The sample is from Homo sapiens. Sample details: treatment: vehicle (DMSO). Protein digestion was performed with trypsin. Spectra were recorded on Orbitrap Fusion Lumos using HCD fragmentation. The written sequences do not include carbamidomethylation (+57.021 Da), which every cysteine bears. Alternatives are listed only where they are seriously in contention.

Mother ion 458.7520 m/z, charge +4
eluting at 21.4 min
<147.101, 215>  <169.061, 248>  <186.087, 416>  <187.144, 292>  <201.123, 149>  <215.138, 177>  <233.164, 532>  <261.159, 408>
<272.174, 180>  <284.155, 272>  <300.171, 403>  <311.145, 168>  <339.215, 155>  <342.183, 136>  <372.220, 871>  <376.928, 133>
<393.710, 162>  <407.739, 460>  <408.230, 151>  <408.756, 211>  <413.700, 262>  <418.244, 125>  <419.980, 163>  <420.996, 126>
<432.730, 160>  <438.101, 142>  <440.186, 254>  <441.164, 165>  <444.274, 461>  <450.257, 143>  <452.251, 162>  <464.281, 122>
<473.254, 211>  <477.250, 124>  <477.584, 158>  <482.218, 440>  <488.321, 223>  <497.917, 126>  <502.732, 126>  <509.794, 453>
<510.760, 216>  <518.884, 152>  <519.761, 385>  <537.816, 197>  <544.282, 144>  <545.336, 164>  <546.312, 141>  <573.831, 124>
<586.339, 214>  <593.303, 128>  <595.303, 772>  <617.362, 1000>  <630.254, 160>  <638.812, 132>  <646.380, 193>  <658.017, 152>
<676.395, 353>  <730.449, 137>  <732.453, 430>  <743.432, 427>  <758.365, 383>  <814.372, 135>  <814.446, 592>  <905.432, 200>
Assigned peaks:
mz,ion
545.34,y(5)
646.38,y(6) +T
743.43,y(7) +P
372.22,y(7)(2+)
407.74,y(8)(2+) +A
464.28,y(9)(2+) +I
537.82,y(10)(2+) +F
482.22,b(4)
595.30,b(5) +L
758.37,b(6) +Y
905.43,b(7) +F
593.30,internal PTGHSL
Leading candidate: IHACLYFIAPTGHSLK(+4), 99%
Modified residues: a SILAC label on K16 | Formula: C85H126[2H]4N22O21S | Theoretical neutral mass: 1830.9753 Da | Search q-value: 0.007 | Protein match: Septin-11 (SEPTIN11, Q9NVA2) | Position in protein: 147-162 | Species: Homo sapiens | Stretches of unproven order: I1-C4, G12-K16